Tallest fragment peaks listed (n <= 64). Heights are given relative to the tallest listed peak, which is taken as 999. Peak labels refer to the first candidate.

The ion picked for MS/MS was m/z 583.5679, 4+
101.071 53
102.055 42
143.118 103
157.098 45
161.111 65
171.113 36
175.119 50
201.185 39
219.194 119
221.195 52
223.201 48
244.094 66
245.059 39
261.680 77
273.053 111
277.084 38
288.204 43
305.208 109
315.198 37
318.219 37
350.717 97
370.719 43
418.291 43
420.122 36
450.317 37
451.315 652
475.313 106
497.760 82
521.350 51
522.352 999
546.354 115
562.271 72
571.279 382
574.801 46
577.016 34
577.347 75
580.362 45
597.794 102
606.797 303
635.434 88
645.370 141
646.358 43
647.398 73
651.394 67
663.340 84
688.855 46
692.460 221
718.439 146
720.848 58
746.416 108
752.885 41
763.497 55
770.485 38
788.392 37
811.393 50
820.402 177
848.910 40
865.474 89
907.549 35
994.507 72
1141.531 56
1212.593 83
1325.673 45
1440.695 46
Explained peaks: y1+ +K[iTRAQ8plex] = 451.315; y2+ +A = 522.352; y2++ = 261.680; y3+ +I = 635.434; y3++ = 318.219; y4+ +G = 692.460; y5+ +A = 763.497; b2+ +[iTRAQ8plex]-GL = 475.313; b3+ +A = 546.354; b4+ +T = 647.398; b5+ +A = 718.439; b6+ +M[Oxidation] = 865.474; b7+ +E = 994.507; b8+ +M[Oxidation] = 1141.531; b9+ +A = 1212.593; b10+ +L = 1325.673; b11+ +D = 1440.695; int GI-CO = 143.118; int GI = 171.113; int DQ = 244.094; int M[Oxidation]E = 277.084; immonium Q = 101.071; immonium E = 102.055
What it could be:
1. [iTRAQ8plex]-GLATAM[Oxidation]EM[Oxidation]ALDQAGIAK[iTRAQ8plex], secure
Calculated monoisotopic mass: 2330.2435 Da; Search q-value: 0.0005; Protein match: Nodulation protein E (KASII, A0A1P8BJW1); Residues: 349-365

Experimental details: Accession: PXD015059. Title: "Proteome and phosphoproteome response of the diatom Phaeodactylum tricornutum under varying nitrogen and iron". The sample comes from Phaeodactylum tricornutum. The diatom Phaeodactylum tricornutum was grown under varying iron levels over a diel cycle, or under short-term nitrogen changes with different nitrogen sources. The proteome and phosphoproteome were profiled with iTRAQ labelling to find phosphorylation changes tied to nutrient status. Recorded for this sample: material: cells. The peptides come from proteins digested with trypsin. The mass spectrometer was LTQ Orbitrap Velos.